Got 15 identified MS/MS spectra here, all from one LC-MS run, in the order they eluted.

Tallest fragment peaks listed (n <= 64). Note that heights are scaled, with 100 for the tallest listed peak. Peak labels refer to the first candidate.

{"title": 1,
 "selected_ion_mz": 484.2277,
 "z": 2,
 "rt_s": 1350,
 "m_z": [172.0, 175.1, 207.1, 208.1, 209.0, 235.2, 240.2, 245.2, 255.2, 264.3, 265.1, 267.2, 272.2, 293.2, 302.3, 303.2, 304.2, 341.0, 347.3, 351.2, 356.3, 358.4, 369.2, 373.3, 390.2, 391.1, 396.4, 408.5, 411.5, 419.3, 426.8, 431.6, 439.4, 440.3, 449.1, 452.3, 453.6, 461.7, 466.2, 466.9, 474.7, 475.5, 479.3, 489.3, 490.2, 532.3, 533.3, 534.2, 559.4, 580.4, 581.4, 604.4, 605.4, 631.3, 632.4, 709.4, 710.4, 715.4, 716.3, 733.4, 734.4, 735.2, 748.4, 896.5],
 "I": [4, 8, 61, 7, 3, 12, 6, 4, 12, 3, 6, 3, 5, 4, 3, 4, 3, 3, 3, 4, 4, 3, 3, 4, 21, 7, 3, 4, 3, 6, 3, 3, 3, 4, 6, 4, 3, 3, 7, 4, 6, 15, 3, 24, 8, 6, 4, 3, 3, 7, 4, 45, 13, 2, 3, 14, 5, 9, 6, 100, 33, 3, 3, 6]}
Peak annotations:
ion	m/z
y_1 +R	175.1
y_2 +Q	303.2
y_3 +S	390.2
y_4 +V	489.3
y_5 +D	604.4
y_6 +E	733.4
y_7 +Y	896.5
b_2 +AY	235.2
b_4 +ED	479.3
y_6-H2O	715.4
a_2	207.1
parent-H2O²⁺	475.5
y_3 M+1	391.1
y_4 M+1	490.2
y_5 M+1	605.4
y_6 M+1	734.4
Call: AYEDVSQR
How sure: confident
Molecular formula: C40H62N12O16; Stretches of unproven order: none

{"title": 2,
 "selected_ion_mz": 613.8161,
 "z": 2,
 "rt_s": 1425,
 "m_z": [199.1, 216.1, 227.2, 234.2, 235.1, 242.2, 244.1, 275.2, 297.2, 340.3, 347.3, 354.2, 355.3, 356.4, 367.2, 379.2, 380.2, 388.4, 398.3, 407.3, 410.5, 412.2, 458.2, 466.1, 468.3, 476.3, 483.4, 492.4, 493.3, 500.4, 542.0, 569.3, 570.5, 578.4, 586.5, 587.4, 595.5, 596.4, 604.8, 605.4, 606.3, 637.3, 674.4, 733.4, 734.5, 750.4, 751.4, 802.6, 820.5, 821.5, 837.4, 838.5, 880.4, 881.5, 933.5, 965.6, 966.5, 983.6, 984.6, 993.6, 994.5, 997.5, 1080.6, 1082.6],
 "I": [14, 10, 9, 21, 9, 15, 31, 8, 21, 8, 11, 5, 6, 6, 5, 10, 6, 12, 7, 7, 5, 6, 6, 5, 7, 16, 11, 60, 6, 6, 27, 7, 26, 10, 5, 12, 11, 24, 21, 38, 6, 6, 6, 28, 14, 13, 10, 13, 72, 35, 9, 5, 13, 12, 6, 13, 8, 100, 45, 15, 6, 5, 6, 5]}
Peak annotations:
ion	m/z
y_2 +SK	234.2
y_3 +L	347.3
y_4 +E	476.3
y_7 +SKE	820.5
y_8 +Y	983.6
y_8²⁺	492.4
y_9 +V	1082.6
y_9²⁺	542.0
y_10²⁺ +G	570.5
b_3 +SGV	244.1
b_4 +Y	407.3
b_7 +SKE	751.4
b_8 +E	880.4
b_9 +L	993.6
b_10 +S	1080.6
y_4-H2O	458.2
y_5-H2O	587.4
y_7-H2O	802.6
b_3-NH3	227.2
a_4	379.2
a_3 or y_2-H2O	216.1
y_6 or b_7-H2O	733.4
y_8-H2O or a_9	965.6
parent-H2O²⁺	604.8
y_7 M+1	821.5
y_8 M+1	984.6
b_9 M+1	994.5
Call: SGVYSKEELSK
How sure: confident
Molecular formula: C53H87N13O20; Stretches of unproven order: S5-E7

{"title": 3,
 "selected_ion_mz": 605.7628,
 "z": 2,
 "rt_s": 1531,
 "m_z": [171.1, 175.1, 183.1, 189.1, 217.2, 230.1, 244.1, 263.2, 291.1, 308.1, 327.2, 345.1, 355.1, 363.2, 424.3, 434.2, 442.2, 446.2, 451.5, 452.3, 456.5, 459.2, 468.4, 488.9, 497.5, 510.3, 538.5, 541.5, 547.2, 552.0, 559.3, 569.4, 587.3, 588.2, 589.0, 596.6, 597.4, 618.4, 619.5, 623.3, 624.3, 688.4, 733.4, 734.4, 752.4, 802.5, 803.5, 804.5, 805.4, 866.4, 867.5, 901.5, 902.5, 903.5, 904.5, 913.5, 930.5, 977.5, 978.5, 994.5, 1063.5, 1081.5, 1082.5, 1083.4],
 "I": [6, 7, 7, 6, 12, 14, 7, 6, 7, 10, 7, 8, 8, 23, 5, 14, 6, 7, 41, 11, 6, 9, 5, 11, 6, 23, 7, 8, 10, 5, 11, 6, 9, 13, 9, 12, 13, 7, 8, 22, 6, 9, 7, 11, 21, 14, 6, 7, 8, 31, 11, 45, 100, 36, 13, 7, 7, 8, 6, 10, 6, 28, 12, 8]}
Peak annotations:
ion	m/z
y_1 +R	175.1
y_3 +GM	363.2
y_4 +M(ox)	510.3
y_5 +I	623.3
y_6 +E	752.4
y_7 +N	866.4
y_8 +Q	994.5
b_2 +TD	217.2
b_4 +QN	459.2
b_5 +E	588.2
y_6-H2O	734.4
y_8-NH3	977.5
b_3-H2O	327.2
b_4-NH3	442.2
a_2	189.1
parent-H2O²⁺	596.6
y_5 M+1	624.3
y_7 M+1	867.5
Call: TDQNEIM(ox)GMR
How sure: probable
Molecular formula: C46H79N15O19S2; Stretches of unproven order: T1-D2, G8-M9

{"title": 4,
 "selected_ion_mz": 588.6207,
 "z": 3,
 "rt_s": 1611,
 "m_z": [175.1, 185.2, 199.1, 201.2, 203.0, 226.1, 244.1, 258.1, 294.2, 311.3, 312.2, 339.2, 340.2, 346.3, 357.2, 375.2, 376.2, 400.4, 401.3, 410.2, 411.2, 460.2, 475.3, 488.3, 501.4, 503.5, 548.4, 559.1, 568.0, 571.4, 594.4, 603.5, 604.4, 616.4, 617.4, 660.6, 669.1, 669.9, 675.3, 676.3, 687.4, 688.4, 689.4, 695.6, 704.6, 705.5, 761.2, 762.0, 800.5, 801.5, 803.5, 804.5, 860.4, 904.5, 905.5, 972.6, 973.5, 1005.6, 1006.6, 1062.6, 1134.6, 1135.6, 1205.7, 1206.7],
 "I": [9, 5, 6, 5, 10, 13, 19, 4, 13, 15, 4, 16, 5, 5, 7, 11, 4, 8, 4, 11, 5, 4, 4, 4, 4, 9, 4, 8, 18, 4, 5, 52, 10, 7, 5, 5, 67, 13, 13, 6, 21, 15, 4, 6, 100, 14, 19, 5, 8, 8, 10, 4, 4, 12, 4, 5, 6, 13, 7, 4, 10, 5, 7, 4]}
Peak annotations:
ion	m/z
y_3 +AQK	346.3
y_4 +E	475.3
y_5 +E	604.4
y_6 +A	675.3
y_7 +K	803.5
y_8 +T	904.5
y_9 +T	1005.6
y_9²⁺	503.5
y_10 +E	1134.6
y_10²⁺	568.0
y_11 +A	1205.7
y_11²⁺	603.5
y_12²⁺ +M	669.1
y_13²⁺ +A	704.6
y_14²⁺ +I	761.2
b_2 +EN	244.1
b_3 +I	357.2
b_8	860.4
y_2-NH3	258.1
b_2-H2O	226.1
b_3-H2O	339.2
b_4-H2O	410.2
y_6 M+1	676.3
y_7 M+1	804.5
y_8 M+1	905.5
y_9 M+1	1006.6
y_10 M+1	1135.6
y_11 M+1	1206.7
Call: ENIAMAETTKAEEAQK
How sure: confident
Molecular formula: C72H122N20O29S; Stretches of unproven order: E1-N2, A14-K16

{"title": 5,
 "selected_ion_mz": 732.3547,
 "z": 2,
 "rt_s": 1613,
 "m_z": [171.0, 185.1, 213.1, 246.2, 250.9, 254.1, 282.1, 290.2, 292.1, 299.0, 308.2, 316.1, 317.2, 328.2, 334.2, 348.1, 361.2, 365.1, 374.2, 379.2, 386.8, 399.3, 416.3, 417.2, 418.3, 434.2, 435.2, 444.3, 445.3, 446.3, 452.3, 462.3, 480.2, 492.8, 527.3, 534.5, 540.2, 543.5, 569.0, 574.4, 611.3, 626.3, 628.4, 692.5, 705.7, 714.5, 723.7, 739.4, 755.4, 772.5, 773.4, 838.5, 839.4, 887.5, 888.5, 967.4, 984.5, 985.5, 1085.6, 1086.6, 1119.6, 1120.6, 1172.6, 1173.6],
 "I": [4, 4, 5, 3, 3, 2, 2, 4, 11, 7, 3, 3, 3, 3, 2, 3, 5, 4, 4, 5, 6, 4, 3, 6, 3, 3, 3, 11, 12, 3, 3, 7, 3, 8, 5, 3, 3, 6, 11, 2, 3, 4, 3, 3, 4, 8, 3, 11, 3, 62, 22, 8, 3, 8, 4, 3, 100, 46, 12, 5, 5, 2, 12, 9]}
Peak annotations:
ion	m/z
y_2 +VK	246.2
y_3 +Q	374.2
y_4 +A	445.3
y_5 +E	574.4
y_7 +PT	772.5
y_7²⁺	386.8
y_8 +D	887.5
y_8²⁺	444.3
y_9 +P	984.5
y_9²⁺	492.8
y_10 +T	1085.6
y_11 +S	1172.6
b_3 +AGY	292.1
b_4 +S	379.2
b_5 +T	480.2
b_7 +PD	692.5
y_7-NH3	755.4
b_4-H2O	361.2
b_5-H2O	462.3
a_5	452.3
y_4 M+1	446.3
y_7 M+1	773.4
y_8 M+1	888.5
y_9 M+1	985.5
y_10 M+1	1086.6
y_11 M+1	1173.6
Call: AGYSTPDPTEAQVK
How sure: confident
Molecular formula: C63H98N16O24; Stretches of unproven order: A1-Y3, P8-T9, V13-K14

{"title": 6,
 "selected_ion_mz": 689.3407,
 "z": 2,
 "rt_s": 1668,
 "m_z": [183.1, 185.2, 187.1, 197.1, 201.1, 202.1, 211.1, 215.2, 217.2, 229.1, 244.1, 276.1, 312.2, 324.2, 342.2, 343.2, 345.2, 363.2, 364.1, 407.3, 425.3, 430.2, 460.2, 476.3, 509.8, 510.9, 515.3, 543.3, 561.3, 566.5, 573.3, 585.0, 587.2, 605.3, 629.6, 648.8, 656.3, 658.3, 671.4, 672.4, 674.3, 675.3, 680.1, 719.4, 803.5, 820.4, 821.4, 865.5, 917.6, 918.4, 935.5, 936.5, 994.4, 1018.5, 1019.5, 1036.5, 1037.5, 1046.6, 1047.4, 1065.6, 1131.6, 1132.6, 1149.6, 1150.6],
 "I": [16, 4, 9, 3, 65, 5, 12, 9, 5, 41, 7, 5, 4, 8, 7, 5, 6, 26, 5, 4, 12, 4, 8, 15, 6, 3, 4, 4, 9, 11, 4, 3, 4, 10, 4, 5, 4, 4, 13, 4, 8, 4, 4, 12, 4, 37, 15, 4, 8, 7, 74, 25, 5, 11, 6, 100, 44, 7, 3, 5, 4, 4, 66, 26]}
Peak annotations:
ion	m/z
y_2 +EK	276.1
y_3 +S	363.2
y_4 +I	476.3
y_5 +E	605.3
y_6 +N	719.4
y_7 +T	820.4
y_8 +D	935.5
y_9 +T	1036.5
y_10 +L	1149.6
b_2 +EV	229.1
b_3 +L	342.2
y_3-H2O	345.2
y_8-H2O	917.6
y_9-H2O	1018.5
y_10-H2O	1131.6
y_10-H2O²⁺	566.5
b_2-H2O	211.1
b_3-H2O	324.2
b_4-H2O	425.3
a_2	201.1
y_3 M+1	364.1
y_7 M+1	821.4
y_8 M+1	936.5
y_9 M+1	1037.5
y_10 M+1	1150.6
Call: EVLTDTNEISEK
How sure: confident
Molecular formula: C57H96N14O25; Stretches of unproven order: E1-V2, E11-K12

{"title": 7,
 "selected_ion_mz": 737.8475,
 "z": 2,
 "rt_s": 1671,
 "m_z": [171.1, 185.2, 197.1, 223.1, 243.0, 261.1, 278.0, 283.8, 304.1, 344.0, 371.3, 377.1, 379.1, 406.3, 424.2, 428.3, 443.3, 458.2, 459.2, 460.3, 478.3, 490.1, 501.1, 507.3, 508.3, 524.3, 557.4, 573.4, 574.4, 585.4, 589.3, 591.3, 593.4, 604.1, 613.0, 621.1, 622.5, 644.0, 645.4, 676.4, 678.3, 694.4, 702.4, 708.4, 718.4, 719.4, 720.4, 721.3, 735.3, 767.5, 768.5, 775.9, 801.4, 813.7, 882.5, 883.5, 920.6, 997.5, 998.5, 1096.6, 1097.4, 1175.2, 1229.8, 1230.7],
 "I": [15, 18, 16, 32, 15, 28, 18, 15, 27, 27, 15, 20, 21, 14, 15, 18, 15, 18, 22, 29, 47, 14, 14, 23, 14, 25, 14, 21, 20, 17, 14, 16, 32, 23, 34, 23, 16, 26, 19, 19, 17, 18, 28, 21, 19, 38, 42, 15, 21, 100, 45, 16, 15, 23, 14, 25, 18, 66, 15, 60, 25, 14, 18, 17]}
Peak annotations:
ion	m/z
y_3 +QMK	406.3
y_4 +T	507.3
y_6 +PY	767.5
y_7 +D	882.5
y_8 +D	997.5
y_9 +V	1096.6
y_10²⁺ +K	613.0
y_11²⁺ +Y	694.4
b_3 +SYK	379.1
b_4 +V	478.3
b_5 +D	593.4
b_6 +D	708.4
b_4-H2O	460.3
a_2	223.1
y_6 M+1	768.5
y_8 M+1	998.5
y_9 M+1	1097.4
Call: SYKVDDPYTQMK
How sure: confident
Molecular formula: C65H99N15O22S; Stretches of unproven order: P7-Y8, Q10-K12

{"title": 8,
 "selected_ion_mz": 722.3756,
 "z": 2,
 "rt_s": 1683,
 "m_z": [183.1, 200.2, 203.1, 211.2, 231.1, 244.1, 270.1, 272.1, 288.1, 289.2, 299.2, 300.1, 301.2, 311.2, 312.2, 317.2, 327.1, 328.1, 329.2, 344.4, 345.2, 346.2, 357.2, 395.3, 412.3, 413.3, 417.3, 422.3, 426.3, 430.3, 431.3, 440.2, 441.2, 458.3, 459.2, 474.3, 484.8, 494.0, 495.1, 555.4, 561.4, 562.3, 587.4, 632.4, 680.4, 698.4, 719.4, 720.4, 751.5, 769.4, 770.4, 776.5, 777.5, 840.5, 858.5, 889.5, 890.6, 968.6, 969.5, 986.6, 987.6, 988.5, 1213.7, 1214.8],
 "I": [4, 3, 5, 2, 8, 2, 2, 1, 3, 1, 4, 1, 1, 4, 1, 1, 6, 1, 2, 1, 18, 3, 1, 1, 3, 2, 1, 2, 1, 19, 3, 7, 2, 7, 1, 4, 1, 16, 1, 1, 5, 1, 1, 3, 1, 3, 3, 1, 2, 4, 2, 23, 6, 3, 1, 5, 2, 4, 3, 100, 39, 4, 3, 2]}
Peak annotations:
ion	m/z
y_4	417.3
y_5 +G	474.3
y_6 +S	561.4
y_7 +A	632.4
y_8 +S	719.4
y_9 +G	776.5
y_10 +I	889.5
y_11 +P	986.6
y_11²⁺	494.0
y_14 +GGI	1213.7
b_2 +TE	231.1
b_3 +G	288.1
b_4 +G	345.2
b_5 +I	458.3
y_2-H2O	200.2
y_11-H2O	968.6
b_4-H2O	327.1
b_5-H2O	440.2
a_2	203.1
a_5	430.3
b_5-H2O M+1	441.2
b_5 M+1	459.2
y_6 M+1	562.3
y_8 M+1	720.4
y_9 M+1	777.5
y_10 M+1	890.6
y_11 M+1	987.6
y_14 M+1	1214.8
Call: TEGGIPIGSASGQAAK
How sure: confident
Molecular formula: C60H102N18O23; Stretches of unproven order: T1-E2, Q13-K16

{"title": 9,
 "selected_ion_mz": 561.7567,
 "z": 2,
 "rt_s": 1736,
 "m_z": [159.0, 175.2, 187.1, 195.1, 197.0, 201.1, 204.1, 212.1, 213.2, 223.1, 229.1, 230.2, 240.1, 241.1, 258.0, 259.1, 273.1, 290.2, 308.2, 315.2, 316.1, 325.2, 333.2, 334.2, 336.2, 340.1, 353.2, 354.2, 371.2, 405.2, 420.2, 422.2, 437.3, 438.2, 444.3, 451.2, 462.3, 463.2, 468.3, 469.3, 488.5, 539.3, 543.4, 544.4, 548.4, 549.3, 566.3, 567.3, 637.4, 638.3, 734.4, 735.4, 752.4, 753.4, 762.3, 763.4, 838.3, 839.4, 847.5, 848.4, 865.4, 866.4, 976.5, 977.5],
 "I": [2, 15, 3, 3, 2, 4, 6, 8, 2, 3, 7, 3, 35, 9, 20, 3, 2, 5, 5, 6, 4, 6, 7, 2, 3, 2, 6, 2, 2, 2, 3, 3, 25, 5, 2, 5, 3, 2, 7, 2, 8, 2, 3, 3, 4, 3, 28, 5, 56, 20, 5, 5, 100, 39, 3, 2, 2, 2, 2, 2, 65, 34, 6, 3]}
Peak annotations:
ion	m/z
y_1 +R	175.2
y_2 +D	290.2
y_3 +F	437.3
y_4 +E	566.3
y_5 +A	637.4
y_6 +D	752.4
y_7 +I	865.4
b_2 +EQ	258.0
b_3 +I	371.2
y_2-NH3	273.1
y_3-NH3	420.2
y_4-H2O	548.4
y_6-H2O	734.4
y_7-H2O	847.5
y_7-NH3	848.4
y_8-NH3	976.5
y_8-H2O²⁺	488.5
b_2-H2O	240.1
b_3-H2O	353.2
b_4-H2O	468.3
b_5-H2O	539.3
y_3 M+1	438.2
y_4 M+1	567.3
y_5 M+1	638.3
y_6 M+1	753.4
y_7 M+1	866.4
y_8-NH3 M+1	977.5
Call: EQIDAEFDR
How sure: confident
Molecular formula: C47H71N13O19; Stretches of unproven order: E1-Q2

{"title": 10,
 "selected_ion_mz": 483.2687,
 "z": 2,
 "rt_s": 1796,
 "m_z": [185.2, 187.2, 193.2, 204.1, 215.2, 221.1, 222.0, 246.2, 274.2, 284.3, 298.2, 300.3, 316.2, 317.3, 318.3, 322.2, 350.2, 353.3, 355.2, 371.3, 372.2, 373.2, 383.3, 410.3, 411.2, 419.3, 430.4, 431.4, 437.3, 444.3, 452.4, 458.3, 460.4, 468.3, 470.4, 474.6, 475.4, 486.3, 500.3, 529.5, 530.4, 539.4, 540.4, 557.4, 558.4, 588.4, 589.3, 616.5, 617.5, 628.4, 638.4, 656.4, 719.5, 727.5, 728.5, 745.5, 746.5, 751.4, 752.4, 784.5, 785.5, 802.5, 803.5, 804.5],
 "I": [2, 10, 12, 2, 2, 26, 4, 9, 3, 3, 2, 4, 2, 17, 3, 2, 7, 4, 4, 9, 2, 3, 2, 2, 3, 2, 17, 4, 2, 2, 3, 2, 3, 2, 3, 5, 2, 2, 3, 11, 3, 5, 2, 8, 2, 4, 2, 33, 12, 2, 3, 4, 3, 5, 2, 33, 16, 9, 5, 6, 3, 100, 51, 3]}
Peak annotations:
ion	m/z
y_2 +VK	246.2
y_3 +A	317.3
y_4 +L	430.4
y_5 +V	529.5
y_6 +S	616.5
y_7 +E	745.5
y_8 +G	802.5
b_2 +YG	221.1
b_3 +E	350.2
b_4 +S	437.3
y_7-H2O	727.5
y_8-H2O	784.5
b_4-H2O	419.3
a_2	193.2
a_3	322.2
y_4 M+1	431.4
y_5 M+1	530.4
y_6 M+1	617.5
y_7 M+1	746.5
y_8 M+1	803.5
Call: YGESVLAVK
How sure: confident
Molecular formula: C44H72N10O14; Stretches of unproven order: V8-K9

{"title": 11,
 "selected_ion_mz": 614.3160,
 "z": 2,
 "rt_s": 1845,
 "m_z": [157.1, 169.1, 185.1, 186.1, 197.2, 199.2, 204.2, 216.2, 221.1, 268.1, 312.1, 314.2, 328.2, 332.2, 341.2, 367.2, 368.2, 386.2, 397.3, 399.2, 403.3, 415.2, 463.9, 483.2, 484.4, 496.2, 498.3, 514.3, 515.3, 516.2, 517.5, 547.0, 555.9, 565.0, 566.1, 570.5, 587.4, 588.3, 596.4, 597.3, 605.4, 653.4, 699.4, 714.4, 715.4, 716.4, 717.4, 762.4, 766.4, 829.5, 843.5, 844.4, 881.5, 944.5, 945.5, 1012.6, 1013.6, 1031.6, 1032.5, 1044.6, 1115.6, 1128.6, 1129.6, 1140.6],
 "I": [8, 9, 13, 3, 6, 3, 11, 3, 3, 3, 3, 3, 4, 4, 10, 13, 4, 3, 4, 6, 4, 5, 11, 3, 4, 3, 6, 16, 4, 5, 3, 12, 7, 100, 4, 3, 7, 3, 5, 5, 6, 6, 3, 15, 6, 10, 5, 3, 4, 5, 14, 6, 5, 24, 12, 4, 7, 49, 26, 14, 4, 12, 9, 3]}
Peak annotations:
ion	m/z
y_2 +GK	204.2
y_7	843.5
y_8 +T	944.5
y_9 +S	1031.6
y_10 +P	1128.6
y_10²⁺	565.0
b_2 +VP	197.2
y_5-NH3	596.4
y_8-H2O²⁺	463.9
y_9-H2O	1013.6
b_6-H2O	597.3
a_2	169.1
a_6	587.4
y_3 or b_4-H2O	367.2
y_4 or b_5	514.3
y_6 or b_7	714.4
parent-H2O²⁺	605.4
y_7 M+1	844.4
y_8 M+1	945.5
y_9 M+1	1032.5
y_10 M+1	1129.6
Call: VPSTETVFYGK
How sure: confident
Molecular formula: C57H86N12O18; Stretches of unproven order: E5-Y9, G10-K11

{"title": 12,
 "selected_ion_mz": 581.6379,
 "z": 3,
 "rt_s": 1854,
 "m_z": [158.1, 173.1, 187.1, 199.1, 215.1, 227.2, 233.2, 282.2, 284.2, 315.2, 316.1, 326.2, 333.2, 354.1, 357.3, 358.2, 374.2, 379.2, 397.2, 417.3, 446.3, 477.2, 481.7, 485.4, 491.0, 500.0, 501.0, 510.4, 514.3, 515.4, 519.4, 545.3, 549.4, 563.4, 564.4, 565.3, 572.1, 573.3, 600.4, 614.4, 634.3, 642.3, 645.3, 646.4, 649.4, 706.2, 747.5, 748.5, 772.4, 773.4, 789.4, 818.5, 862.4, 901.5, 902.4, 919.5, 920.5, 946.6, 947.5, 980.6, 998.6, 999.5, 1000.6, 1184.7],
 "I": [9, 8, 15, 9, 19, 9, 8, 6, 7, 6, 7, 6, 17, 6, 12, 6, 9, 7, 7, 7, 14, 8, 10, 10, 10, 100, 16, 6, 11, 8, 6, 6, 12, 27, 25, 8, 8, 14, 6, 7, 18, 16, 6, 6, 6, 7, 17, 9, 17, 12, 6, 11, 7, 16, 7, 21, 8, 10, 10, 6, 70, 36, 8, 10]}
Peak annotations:
ion	m/z
y_3 +PLK	357.3
y_4 +K	485.4
y_5 +D	600.4
y_7 +GD	772.4
y_8 +E	901.5
y_9 +P	998.6
y_9²⁺	500.0
y_10²⁺ +V	549.4
y_11 +S	1184.7
y_12²⁺ +L	649.4
y_13²⁺ +I	706.2
b_3 +NAM(ox)	333.2
b_4 +I	446.3
b_6 +LS	646.4
y_9-H2O	980.6
y_9-H2O²⁺	491.0
b_3-H2O	315.2
b_3-NH3	316.1
b_11-H2O²⁺	563.4
a_2	158.1
y_8 M+1	902.4
y_9 M+1	999.5
Call: NAM(ox)ILSVPEGDDKPLK
How sure: confident
Molecular formula: C75H127N19O26S; Stretches of unproven order: N1-M3, G10-D11, P14-K16

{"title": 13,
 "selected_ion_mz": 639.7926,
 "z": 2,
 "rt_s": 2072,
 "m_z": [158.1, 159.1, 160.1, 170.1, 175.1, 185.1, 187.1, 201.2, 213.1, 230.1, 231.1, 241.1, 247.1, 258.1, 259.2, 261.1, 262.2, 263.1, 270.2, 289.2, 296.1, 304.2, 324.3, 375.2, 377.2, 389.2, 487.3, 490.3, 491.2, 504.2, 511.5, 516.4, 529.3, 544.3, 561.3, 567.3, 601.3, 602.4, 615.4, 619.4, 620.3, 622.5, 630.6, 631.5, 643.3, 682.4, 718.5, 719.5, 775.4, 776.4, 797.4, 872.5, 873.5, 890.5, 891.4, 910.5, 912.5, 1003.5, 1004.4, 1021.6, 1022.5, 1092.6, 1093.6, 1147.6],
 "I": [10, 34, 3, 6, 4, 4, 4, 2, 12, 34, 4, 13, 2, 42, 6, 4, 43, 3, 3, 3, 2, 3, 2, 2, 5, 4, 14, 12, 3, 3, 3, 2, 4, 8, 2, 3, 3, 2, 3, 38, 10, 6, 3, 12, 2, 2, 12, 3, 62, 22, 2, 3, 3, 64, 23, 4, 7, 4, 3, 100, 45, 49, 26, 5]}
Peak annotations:
ion	m/z
y_1 +R	175.1
y_2 +S	262.2
y_3 +D	377.2
y_4 +L	490.3
y_5 +E	619.4
y_6 +V	718.5
y_7 +G	775.4
y_8 +D	890.5
y_9 +M	1021.6
y_10 +A	1092.6
b_2 +WA	258.1
b_3 +M	389.2
b_4 +D	504.2
b_5 +G	561.3
y_1-NH3	158.1
y_5-H2O	601.3
y_8-H2O	872.5
y_9-H2O	1003.5
b_2-NH3	241.1
b_4-NH3	487.3
a_2	230.1
y_4 M+1	491.2
y_5 M+1	620.3
y_6 M+1	719.5
y_7 M+1	776.4
y_8 M+1	891.4
y_9 M+1	1022.5
y_10 M+1	1093.6
Call: WAMDGVELDSR
How sure: confident
Molecular formula: C54H83N15O19S; Stretches of unproven order: none

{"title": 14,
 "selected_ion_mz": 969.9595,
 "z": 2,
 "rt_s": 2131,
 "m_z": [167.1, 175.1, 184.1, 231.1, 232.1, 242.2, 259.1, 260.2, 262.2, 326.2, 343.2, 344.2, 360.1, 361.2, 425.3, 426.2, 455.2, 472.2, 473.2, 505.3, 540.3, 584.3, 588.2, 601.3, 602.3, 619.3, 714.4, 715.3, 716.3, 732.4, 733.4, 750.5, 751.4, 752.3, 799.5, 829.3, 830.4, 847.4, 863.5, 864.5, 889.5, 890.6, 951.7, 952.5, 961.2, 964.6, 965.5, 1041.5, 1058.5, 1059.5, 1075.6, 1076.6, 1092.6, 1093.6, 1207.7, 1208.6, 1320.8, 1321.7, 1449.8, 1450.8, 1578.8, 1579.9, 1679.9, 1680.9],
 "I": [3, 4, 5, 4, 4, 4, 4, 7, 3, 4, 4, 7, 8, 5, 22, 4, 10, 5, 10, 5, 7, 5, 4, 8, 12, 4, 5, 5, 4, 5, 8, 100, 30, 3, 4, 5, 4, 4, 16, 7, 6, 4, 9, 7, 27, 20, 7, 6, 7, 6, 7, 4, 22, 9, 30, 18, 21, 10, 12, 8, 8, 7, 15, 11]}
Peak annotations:
ion	m/z
y_1 +R	175.1
y_2 +S	262.2
y_3 +Y	425.3
y_4 +D	540.3
y_6 +PL	750.5
y_7 +I	863.5
y_8 +T	964.6
y_9 +Q	1092.6
y_10 +D	1207.7
y_11 +L	1320.8
y_12 +E	1449.8
y_13 +E	1578.8
y_14 +T	1679.9
b_2 +QM	260.2
b_3 +T	361.2
b_5 +EE	619.3
b_7 +LD	847.4
y_6-NH3	733.4
y_9-NH3	1075.6
b_2-H2O	242.2
b_3-H2O	343.2
b_3-NH3	344.2
b_4-H2O	472.2
b_4-NH3	473.2
b_5-H2O	601.3
b_5-NH3	602.3
b_6-H2O	714.4
b_6-NH3	715.3
b_7-H2O	829.3
b_9-H2O	1058.5
a_2	232.1
parent-H2O²⁺	961.2
y_3 M+1	426.2
y_6 M+1	751.4
y_7 M+1	864.5
y_8 M+1	965.5
y_9 M+1	1093.6
y_10 M+1	1208.6
y_11 M+1	1321.7
y_12 M+1	1450.8
y_13 M+1	1579.9
y_14 M+1	1680.9
Call: QMTEELDQTIPLDYSR
How sure: confident
Molecular formula: C82H131N21O31S; Stretches of unproven order: Q1-M2, P11-L12

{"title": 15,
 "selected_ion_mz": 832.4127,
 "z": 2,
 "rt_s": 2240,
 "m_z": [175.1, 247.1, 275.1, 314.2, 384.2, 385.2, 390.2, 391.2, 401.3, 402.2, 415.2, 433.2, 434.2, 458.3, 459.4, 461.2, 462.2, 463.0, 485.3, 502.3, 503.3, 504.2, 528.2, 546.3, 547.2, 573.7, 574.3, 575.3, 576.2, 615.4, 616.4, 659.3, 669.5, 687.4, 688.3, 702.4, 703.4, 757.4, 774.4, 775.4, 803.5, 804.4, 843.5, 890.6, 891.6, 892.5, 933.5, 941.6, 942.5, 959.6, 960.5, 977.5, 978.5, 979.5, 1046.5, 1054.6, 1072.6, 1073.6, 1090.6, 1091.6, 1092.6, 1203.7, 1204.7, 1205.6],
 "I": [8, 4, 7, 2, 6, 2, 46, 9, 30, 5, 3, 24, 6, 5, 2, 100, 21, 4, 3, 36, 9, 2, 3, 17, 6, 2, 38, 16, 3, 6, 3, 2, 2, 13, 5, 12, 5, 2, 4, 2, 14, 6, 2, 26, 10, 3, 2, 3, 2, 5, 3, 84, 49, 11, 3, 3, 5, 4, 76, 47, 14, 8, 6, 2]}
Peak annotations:
ion	m/z
y_1 +R	175.1
y_3 +PE	401.3
y_4 +T	502.3
y_5 +I	615.4
y_6 +S	702.4
y_7 +T	803.5
y_8 +S	890.6
y_9 +S	977.5
y_10 +I	1090.6
y_11 +I	1203.7
b_2 +(pyro)-QY	275.1
b_3 +D	390.2
b_4 +A	461.2
b_5 +I	574.3
b_6 +I	687.4
b_7 +S	774.4
y_3-NH3	384.2
y_4-NH3	485.3
y_9-H2O	959.6
y_10-H2O	1072.6
b_7-NH3	757.4
b_8-H2O	843.5
a_2	247.1
a_4	433.2
a_5	546.3
y_3-NH3 M+1	385.2
b_3 M+1	391.2
b_4 M+1	462.2
y_4 M+1	503.3
b_5 M+1	575.3
y_5 M+1	616.4
b_6 M+1	688.3
y_6 M+1	703.4
b_7 M+1	775.4
y_7 M+1	804.4
y_8 M+1	891.6
y_9 M+1	978.5
y_10 M+1	1091.6
y_11 M+1	1204.7
Call: (pyro)-QYDAIISSTSITPER
How sure: confident
Molecular formula: C72H114N18O27; Stretches of unproven order: Q1-Y2, P13-E14

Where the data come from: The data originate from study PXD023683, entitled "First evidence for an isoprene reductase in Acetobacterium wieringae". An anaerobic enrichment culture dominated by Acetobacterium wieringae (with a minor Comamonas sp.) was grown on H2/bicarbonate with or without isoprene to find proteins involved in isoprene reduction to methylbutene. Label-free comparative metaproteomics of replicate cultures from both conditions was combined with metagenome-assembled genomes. The sample: organism: enrichment culture (Acetobacterium wieringae and Comamonas sp.); material: cells; medium: H2/bicarbonate minimal medium; treatment: isoprene; time: 10 days. The enzyme used for digestion was trypsin. Spectra were acquired by HCD fragmentation; the instrument was Orbitrap Fusion Lumos. Low-resolution MS/MS; allow 0.5 m/z on fragment masses.